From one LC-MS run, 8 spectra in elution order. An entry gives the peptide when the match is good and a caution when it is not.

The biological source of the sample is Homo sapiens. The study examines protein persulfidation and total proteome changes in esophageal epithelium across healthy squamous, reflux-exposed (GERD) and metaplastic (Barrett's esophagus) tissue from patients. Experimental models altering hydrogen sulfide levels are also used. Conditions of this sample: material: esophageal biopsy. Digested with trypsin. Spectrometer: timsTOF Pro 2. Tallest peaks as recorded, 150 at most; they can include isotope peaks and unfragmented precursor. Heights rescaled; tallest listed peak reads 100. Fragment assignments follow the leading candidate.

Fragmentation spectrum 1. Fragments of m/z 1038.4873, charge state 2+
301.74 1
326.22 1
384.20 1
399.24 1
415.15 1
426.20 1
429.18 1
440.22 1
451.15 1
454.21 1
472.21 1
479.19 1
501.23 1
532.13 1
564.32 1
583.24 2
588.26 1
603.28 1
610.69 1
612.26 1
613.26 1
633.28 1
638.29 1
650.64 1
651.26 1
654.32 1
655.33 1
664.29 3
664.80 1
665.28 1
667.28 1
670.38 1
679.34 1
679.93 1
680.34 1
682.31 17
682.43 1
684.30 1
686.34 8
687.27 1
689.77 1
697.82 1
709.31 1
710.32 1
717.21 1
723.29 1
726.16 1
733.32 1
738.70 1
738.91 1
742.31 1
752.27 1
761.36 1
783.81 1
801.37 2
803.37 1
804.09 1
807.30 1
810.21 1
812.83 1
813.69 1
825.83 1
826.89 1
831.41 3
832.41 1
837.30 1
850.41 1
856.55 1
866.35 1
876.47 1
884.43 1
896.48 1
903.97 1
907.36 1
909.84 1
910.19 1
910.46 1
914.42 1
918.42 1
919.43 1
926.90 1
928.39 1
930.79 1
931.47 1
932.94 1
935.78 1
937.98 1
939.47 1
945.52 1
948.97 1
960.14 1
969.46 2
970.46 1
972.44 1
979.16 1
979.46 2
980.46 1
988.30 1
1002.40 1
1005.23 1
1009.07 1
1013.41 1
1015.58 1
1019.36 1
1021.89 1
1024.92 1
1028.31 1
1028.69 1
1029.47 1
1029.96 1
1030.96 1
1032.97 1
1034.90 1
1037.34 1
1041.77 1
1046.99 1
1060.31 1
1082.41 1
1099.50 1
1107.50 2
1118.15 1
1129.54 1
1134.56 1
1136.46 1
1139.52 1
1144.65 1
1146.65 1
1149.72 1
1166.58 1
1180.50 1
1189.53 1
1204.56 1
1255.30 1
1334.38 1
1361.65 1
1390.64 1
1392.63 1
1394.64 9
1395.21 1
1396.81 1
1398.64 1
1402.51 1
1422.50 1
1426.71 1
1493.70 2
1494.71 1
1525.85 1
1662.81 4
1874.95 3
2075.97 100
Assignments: y6 = 686.34, y7 = 801.37, y9 = 969.46, y13 = 1394.64, y13^2 = 697.82, y14 = 1493.70, y16^2 = 831.41, b5 = 415.15, b7 = 583.24, b8 = 682.31, b10 = 850.41, b11 = 979.46, b12 = 1107.50, b13 = 1204.56, b15 = 1390.64, y19-H2O^2 = 972.44, b8-H2O = 664.29, b8-NH3 = 665.28, b9-H2O = 761.36, a8 = 654.32, precursor-H2O^2 = 1029.47, precursor-NH3^2 = 1029.96, y9 iso1 = 970.46, b11 iso1 = 980.46, y14 iso1 = 1494.71
Possible identities:
* GGQGDPAVPAQ[+0.9840]QPADPSTPER (prob. 75%)
* GGQGDPAVPAQQ[+0.9840]PADPSTPER (prob. 10%)
The site of the modification is ambiguous.

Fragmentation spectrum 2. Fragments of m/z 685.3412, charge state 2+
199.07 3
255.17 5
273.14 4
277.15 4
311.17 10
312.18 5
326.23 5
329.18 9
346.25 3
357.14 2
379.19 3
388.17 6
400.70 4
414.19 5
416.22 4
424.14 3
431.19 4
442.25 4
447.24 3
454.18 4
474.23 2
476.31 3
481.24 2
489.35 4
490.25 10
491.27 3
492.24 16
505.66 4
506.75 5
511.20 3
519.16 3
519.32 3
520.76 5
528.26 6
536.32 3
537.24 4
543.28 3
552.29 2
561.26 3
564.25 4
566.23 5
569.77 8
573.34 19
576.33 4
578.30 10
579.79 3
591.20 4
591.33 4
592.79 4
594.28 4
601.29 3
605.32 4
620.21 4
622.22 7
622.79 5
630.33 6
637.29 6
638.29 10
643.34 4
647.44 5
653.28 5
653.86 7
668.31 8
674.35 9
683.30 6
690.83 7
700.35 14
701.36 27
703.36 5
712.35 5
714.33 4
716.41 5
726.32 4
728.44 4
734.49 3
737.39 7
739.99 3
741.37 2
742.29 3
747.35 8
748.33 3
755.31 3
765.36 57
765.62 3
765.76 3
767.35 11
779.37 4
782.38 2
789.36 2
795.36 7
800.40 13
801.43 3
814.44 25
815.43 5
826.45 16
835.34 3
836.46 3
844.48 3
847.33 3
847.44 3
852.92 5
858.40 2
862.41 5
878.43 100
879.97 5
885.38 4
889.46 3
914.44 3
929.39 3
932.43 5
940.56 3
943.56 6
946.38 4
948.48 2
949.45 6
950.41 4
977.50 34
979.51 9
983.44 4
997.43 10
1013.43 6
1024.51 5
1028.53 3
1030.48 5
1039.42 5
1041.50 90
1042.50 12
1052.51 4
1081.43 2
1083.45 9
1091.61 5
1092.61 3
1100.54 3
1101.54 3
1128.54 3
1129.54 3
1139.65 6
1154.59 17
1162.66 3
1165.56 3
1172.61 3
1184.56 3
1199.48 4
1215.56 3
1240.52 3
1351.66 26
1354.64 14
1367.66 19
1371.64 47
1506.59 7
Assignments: y4 = 490.25, y5 = 637.29, y6 = 765.36, y7 = 878.43, y8 = 1041.50, y9 = 1154.59, b3 = 329.18, b4 = 492.24, b5 = 605.32, y6-CH4SO = 701.36, y6-H2O = 747.35, y6-NH3 = 748.33, y7-CH4SO = 814.44, y8-CH4SO = 977.50, b2-NH3 = 199.07, b3-H2O = 311.17, b4-H2O = 474.23, b7-H2O = 862.41, b8-H2O = 949.45, b8-NH3 = 950.41, y8 iso1 = 1042.50
Possible identities:
* NTLYLQM[+15.9949]SS[+27.9949]LR (prob. 55%)
* NTLYLQM[+15.9949]S[+27.9949]SLR (prob. 35%)
The site of the modification is ambiguous.

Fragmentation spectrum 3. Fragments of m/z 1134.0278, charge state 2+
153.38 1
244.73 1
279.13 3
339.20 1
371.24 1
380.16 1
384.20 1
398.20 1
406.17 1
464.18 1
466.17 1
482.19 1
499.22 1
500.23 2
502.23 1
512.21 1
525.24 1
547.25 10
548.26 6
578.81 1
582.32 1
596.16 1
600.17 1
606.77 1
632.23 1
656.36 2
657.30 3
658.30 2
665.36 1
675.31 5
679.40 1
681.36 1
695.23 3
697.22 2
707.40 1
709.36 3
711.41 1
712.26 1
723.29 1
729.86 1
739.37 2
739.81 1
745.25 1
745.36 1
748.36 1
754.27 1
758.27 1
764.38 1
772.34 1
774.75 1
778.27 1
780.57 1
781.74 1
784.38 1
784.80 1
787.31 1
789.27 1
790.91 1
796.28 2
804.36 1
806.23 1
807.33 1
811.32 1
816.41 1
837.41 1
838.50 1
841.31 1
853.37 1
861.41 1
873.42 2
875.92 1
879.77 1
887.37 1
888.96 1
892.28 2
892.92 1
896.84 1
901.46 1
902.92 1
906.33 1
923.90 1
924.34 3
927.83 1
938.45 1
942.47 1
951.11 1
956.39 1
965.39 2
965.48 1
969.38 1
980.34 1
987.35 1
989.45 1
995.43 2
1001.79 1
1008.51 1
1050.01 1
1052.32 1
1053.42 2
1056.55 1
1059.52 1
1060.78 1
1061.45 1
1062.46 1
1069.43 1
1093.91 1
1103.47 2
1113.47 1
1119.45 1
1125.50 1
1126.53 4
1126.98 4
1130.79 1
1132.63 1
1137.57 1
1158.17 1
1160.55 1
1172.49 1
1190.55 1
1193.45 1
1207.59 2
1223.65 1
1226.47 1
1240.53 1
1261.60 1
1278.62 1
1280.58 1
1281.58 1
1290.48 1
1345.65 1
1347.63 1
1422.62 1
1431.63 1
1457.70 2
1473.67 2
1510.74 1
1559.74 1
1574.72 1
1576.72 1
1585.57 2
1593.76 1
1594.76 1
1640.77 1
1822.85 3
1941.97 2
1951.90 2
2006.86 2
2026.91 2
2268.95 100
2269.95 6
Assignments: y2 = 279.13, y5 = 547.25, y6 = 675.31, y8 = 989.45, b6 = 499.22, b8 = 709.36, b12 = 1207.59, b13 = 1278.62, y16-NH3 = 1822.85, b6-NH3 = 482.19, b12-NH3 = 1190.55, b13-NH3 = 1261.60
Possible identities:
* GNQGAAPIQNQQAWQQPGNPY (prob. 90%)
Explained intensity: 11%
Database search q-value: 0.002
Specificity: one end was not made by the enzyme

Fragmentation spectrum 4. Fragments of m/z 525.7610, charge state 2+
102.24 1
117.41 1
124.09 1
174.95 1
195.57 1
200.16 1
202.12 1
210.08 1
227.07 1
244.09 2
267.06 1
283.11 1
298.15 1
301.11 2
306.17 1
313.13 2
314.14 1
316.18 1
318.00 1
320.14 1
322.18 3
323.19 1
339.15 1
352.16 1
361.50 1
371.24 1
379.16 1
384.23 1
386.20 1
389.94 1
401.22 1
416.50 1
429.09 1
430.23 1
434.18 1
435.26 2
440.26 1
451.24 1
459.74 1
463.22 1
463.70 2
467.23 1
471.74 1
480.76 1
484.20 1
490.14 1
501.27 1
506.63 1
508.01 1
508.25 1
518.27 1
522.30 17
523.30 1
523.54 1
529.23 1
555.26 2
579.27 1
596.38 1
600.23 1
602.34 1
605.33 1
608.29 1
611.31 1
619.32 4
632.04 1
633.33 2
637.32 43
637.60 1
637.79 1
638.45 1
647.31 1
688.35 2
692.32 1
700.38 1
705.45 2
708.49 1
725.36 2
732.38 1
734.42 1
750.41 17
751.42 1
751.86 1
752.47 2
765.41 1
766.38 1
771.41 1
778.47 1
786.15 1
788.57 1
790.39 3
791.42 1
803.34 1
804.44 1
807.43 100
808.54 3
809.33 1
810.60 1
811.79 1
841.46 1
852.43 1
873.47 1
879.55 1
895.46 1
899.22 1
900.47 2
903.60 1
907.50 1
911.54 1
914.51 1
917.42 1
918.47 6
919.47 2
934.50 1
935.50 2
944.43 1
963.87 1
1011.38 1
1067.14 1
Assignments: y2 = 322.18, y3 = 435.26, y4 = 522.30, y5 = 637.32, y6 = 750.41, y7 = 807.43, y8 = 935.50, b2 = 244.09, b3 = 301.11, y5-H2O = 619.32, b2-NH3 = 227.07, DSLF internal = 463.22, y2 iso1 = 323.19, y4 iso1 = 523.30, y6 iso1 = 751.42
Possible identities:
* N[+0.9840]QGLDSLFR (prob. 90%)
* NQ[+0.9840]GLDSLFR (prob. 5%)
The site of the modification is ambiguous.
Explained intensity: 68%
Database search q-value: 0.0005

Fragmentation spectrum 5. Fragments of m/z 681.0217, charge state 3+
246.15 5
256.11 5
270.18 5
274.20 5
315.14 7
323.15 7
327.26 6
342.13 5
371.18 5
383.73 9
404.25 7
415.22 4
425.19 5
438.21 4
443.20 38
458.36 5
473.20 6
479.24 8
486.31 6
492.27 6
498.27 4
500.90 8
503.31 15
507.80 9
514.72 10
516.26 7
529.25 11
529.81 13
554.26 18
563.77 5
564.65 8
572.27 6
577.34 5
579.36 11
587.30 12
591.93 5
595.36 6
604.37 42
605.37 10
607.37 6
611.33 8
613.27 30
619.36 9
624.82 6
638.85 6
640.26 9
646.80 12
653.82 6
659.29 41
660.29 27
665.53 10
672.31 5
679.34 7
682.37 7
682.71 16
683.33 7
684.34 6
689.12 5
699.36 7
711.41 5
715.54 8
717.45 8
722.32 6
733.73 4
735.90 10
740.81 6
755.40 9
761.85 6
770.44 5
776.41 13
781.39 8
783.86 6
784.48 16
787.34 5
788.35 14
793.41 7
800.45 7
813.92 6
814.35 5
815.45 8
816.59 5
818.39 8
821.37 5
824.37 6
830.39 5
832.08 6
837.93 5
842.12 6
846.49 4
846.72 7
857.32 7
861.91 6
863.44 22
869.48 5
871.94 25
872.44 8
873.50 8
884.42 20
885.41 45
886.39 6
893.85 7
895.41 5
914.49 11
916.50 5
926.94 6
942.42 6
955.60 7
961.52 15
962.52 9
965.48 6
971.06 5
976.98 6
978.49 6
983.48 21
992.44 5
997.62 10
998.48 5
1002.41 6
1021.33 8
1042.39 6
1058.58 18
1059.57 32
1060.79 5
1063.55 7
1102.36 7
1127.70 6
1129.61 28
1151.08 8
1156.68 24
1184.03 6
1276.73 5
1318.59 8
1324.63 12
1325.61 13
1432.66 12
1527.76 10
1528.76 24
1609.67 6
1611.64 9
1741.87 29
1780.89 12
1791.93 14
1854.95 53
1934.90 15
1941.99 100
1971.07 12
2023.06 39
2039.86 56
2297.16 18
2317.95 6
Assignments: y3 = 404.25, y4 = 503.31, y5 = 604.37, y6 = 717.45, y7 = 846.49, y8 = 961.52, y9 = 1058.58, y10 = 1129.61, y11^2 = 638.85, y13 = 1527.76, y14^2 = 813.92, y15 = 1741.87, y16 = 1854.95, y17 = 1941.99, b4 = 415.22, b9 = 983.48, b12 = 1324.63, y13-H2O^2 = 755.40, b8-NH3 = 895.41, b9-H2O = 965.48, b12-H2O^2 = 653.82, PDE internal = 342.13, y5 iso1 = 605.37, y8 iso1 = 962.52
Possible identities:
* VSLDVNHFAPDELTVK[+27.9949]TK (prob. 65%)
* VSLDVNHFAPDELTVKTK[+27.9949] (prob. 15%)
* VSLDVNHFAPDELTVKT[+27.9949]K (prob. 10%)
The site of the modification is ambiguous.

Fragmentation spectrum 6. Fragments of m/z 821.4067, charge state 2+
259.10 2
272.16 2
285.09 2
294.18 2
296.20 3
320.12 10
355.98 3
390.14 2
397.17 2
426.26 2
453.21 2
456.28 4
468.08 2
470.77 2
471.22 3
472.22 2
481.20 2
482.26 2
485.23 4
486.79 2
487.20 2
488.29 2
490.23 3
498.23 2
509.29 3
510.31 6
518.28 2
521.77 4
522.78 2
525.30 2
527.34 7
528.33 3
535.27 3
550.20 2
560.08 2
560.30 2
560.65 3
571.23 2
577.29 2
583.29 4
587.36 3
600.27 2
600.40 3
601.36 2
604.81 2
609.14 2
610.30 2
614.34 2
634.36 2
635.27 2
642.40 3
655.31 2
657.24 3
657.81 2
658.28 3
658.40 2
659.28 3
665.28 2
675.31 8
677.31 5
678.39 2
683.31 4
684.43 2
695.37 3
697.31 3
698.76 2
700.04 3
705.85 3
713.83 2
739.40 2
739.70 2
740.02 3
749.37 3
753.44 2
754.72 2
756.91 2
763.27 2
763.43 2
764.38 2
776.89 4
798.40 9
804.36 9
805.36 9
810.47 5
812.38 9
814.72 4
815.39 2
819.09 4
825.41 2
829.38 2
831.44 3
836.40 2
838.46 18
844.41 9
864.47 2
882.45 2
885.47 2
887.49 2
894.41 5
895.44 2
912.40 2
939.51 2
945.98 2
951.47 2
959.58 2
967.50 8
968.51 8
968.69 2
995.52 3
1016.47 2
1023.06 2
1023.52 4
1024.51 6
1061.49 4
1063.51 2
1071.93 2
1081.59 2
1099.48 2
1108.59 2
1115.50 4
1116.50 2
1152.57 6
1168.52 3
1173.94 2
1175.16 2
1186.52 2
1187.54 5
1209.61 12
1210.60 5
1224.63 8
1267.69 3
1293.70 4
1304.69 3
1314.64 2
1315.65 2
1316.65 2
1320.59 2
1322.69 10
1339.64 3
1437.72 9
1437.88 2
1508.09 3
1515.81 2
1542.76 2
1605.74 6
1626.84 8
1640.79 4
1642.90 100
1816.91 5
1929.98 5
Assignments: y2 = 320.12, y4 = 490.23, y6 = 675.31, y7 = 804.36, y10 = 1115.50, y11 = 1186.52, y12 = 1314.64, y12^2 = 657.81, y14 = 1542.76, b4 = 456.28, b7 = 739.40, b8 = 838.46, b9 = 967.50, b10 = 1024.51, b11 = 1152.57, b12 = 1209.61, b13 = 1322.69, b14 = 1437.72, y4-H2O = 472.22, y5-H2O = 600.27, y6-NH3 = 658.28, y11-H2O = 1168.52, y13-NH3^2 = 705.85, b13-H2O = 1304.69, a8 = 810.47, a9 = 939.51, y6-NH3 iso1 = 659.28, y7 iso1 = 805.36, b9 iso1 = 968.51, y10 iso1 = 1116.50, y12 iso1 = 1315.65, y12 iso2 = 1316.65
Possible identities:
* VDIKAPDVEGQGLDW (prob. 99%)
Explained intensity: 28%
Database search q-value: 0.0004
Specificity: one end was not made by the enzyme

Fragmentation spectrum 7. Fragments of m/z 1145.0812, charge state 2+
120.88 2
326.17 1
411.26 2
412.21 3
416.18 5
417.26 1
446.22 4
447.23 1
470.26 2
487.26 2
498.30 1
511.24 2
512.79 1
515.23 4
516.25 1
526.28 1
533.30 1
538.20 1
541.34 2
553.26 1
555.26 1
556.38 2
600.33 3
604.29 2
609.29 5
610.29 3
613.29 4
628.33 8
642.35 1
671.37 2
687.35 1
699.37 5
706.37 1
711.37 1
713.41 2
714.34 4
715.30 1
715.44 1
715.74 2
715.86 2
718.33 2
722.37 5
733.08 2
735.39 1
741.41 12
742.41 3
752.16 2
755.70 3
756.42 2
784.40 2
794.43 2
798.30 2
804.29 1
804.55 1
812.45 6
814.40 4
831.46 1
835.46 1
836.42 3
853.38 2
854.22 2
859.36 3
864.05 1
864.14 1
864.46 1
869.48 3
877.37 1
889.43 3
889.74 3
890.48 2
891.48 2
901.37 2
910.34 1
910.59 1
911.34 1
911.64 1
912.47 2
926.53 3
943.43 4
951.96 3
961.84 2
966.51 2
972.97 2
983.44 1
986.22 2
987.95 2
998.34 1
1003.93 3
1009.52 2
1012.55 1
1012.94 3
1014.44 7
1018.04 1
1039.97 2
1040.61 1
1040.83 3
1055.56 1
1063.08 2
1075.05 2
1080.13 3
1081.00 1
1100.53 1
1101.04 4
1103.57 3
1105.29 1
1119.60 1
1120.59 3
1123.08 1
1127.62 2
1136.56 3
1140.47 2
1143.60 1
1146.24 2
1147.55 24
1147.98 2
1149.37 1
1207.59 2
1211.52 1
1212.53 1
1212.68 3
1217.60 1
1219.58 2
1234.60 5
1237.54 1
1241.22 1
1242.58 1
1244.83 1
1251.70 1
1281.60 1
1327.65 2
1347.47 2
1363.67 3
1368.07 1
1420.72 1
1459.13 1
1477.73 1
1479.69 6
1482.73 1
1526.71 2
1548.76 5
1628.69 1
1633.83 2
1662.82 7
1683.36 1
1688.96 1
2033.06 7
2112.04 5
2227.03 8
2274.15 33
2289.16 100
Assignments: y4 = 446.22, y5 = 609.29, y6 = 722.37, y7 = 835.46, y10 = 1120.59, y11 = 1234.60, y12 = 1363.67, y13 = 1420.72, y14 = 1477.73, y15 = 1548.76, y20^2 = 1009.52, b5 = 416.18, b6 = 515.23, b7 = 628.33, b8 = 741.41, b9 = 812.45, b10 = 869.48, y10-NH3 = 1103.57, y11-NH3 = 1217.60, b9-H2O = 794.43, precursor-NH3^2 = 1136.56, precursor = 2289.16, y5 iso1 = 610.29, b8 iso1 = 742.41
Possible identities:
* GDVSGVLIAGGENGN[+0.9840]IILYDPSK (prob. 75%)
* GDVSGVLIAGGEN[+0.9840]GNIILYDPSK (prob. 15%)
The site of the modification is ambiguous.

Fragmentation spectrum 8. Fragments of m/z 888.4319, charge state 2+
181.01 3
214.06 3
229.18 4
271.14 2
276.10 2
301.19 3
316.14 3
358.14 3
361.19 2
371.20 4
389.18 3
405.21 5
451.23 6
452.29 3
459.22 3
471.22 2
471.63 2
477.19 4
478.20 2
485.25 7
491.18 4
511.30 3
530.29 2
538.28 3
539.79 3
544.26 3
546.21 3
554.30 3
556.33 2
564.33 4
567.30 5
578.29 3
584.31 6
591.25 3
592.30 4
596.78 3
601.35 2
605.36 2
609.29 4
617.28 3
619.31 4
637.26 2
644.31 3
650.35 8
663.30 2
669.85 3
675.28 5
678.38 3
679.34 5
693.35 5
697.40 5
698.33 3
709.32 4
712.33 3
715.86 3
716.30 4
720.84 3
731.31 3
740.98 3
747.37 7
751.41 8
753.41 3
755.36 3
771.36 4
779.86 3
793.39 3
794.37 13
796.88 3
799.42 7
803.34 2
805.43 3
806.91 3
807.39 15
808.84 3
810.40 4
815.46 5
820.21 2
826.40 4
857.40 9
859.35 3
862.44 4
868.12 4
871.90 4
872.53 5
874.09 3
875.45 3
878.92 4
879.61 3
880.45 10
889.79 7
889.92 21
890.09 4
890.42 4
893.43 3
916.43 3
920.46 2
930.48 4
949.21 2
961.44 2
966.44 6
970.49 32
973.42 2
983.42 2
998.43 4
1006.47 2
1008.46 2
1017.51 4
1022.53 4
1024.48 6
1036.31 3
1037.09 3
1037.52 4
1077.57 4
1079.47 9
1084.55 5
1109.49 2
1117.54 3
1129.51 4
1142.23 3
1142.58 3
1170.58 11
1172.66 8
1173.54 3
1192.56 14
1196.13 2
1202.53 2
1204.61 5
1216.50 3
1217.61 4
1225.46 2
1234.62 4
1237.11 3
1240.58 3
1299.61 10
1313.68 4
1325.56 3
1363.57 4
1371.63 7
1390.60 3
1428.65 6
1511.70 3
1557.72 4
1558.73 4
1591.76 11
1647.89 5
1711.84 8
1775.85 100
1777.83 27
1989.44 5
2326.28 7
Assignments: y3 = 405.21, y6 = 747.37, y8 = 1079.47, y9 = 1192.56, y9^2 = 596.78, y12 = 1591.76, b3 = 371.20, b4 = 485.25, b5 = 584.31, b6 = 697.40, b5-NH3 = 567.30
Possible identities:
* AIWNVINW[+31.9898]ENVTER (prob. 35%)